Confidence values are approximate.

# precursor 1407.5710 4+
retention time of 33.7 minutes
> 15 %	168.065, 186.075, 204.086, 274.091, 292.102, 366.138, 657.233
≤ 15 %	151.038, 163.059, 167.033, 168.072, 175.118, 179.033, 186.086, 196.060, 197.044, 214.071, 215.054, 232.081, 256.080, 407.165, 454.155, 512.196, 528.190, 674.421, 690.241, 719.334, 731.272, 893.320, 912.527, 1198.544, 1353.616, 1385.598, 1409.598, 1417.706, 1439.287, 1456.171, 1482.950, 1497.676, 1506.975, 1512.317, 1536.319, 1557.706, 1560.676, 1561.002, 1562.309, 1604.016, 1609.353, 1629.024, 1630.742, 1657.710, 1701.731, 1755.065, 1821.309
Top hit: not identified
Observed mass: 5626.255 Da

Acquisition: Digestion: trypsin. MS/MS fragmentation: HCD.